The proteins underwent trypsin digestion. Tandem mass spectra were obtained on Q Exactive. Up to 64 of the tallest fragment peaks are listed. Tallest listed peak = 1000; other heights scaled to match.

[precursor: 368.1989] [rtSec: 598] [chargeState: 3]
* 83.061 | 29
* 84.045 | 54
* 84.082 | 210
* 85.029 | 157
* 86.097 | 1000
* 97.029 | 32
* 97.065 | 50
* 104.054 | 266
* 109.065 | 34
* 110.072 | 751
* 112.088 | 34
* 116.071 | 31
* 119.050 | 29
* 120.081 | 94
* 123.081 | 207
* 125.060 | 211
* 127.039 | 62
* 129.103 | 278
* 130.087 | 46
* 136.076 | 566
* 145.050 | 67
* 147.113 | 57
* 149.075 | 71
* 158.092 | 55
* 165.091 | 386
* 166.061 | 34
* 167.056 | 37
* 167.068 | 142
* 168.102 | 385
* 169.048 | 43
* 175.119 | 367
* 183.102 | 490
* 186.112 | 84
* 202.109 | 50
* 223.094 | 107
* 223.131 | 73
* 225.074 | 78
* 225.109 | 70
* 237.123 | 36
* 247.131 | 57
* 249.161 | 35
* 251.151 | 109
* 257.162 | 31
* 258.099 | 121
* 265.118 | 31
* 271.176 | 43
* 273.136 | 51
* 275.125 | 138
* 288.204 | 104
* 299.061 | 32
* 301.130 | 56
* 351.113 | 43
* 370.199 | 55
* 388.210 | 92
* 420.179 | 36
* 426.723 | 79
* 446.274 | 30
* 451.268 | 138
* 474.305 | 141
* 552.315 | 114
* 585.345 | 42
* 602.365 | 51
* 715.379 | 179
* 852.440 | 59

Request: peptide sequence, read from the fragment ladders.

Precursor m/z = 368.1989, charge = 3+, neutral mass = 1101.575 Da.

y series, read from the C-terminus, starting from water plus a proton (19.018):
y1 175.119: +156.101 = R
y2 288.204: +113.085 = L/I
y3 451.268: +163.064 = Y
y4 552.315: +101.047 = T
y5 715.379: +163.064 = Y
y6 852.440: +137.061 = H
Difference between MH+ and the last y ion: 250.14 = a mass that would fit H + L/I

Series: b; read from: N-terminus; start: a proton (1.007):
b2 251.151: +250.144 = a mass that would fit H + L/I
b3 388.210: +137.059 = H

From these steps alone: <gap 250.144>HYTYLR. Each L may be isoleucine.

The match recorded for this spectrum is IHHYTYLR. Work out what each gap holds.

250.144: IH, 250.143 by calculation
Whole peptide: calculated 1101.572 Da, measured 1101.575.

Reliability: confident, 99%
Ion assignments: 86.10 imm. L/I, 110.07 imm. H, 112.09 imm. R-17, 136.08 imm. Y, 158.09 y(1)-17, 175.12 y(1), 237.12 int YT-28, 247.13 int HH-28, 251.15 b(2), 265.12 int YT, 271.18 y(2)-17, 273.14 int HY-28, 275.13 int HH, 288.20 y(2), 301.13 int HY, 370.20 b(3)-18, 388.21 b(3), 426.72 y(6)(2+), 451.27 y(3), 552.32 y(4), 715.38 y(5), 852.44 y(6)